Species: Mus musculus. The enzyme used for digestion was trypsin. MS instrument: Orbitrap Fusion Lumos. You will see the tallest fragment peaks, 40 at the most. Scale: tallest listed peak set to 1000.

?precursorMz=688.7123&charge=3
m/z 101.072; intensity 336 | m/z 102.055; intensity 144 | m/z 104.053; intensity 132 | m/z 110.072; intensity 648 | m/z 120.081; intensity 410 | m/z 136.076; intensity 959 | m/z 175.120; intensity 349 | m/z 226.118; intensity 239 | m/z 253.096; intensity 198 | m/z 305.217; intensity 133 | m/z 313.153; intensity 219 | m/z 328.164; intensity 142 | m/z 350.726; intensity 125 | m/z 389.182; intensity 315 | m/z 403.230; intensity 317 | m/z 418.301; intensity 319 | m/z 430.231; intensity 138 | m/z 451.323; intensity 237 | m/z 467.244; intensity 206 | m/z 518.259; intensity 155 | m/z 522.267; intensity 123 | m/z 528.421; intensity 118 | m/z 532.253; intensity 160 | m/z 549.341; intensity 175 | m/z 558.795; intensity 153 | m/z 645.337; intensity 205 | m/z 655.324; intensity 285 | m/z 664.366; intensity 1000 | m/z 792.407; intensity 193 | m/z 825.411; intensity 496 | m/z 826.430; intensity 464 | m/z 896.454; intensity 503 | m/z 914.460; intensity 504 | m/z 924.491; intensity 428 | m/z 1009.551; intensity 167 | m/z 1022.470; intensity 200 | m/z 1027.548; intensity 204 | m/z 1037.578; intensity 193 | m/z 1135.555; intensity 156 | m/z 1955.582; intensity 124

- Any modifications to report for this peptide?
  Yes, list a TMTpro tag on the N-terminus.

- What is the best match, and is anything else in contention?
  [TMTpro]-LMDYSLLVGIHDVER 99%

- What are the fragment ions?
  immonium E: 102.06
immonium M: 104.05
immonium H: 110.07
immonium Y: 136.08
y1: 175.12
internal HD: 253.10
whole tag: 305.22
y5^2: 328.16
y3: 403.23
b1: 418.30
y4: 518.26
b2: 549.34
y5: 655.32
b3: 664.37
b5-18: 896.45
b5: 914.46
y8: 924.49
b6-18: 1009.55
b6: 1027.55
y9: 1037.58